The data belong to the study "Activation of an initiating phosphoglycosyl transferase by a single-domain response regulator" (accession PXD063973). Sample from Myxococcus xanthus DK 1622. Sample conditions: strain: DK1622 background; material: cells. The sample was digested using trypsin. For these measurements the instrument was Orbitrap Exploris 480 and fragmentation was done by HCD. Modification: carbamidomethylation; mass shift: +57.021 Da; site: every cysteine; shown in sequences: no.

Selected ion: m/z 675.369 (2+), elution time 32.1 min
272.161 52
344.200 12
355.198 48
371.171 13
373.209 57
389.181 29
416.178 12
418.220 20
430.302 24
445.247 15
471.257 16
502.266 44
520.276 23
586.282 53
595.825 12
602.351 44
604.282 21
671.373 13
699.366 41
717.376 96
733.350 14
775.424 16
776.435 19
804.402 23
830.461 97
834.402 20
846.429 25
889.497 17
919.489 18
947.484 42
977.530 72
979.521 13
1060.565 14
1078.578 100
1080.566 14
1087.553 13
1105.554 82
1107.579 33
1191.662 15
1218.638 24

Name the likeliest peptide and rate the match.
SAITFIDGDKGIL
Conf.: firm

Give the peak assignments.
1078.578 is y10+, 830.461 is y8+, 717.376 is y7+, 1105.554 is b11+, 977.530 is y9+, 373.209 is b4+, 272.161 is b3+, 355.198 is b4-H2O+, 602.351 is y6+, 502.266 is b5-H2O+, 699.366 is y7-H2O+, 430.302 is y4+, 1218.638 is b12+, 520.276 is b5+, 1191.662 is y11+, 1060.565 is y10-H2O+, 416.178 is internal DGDK

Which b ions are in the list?
b3, b4, b5, b11 and b12.

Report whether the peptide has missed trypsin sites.
Yes, 1; the enzyme did not cut after K10.

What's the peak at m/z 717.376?
The peak at m/z 717.376 is y7+: the last 7 residues (DGDKGIL), charge 1+.

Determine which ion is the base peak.
The ion at m/z 1078.578 is y10+, corresponding to the last 10 residues (TFIDGDKGIL), charge 1+.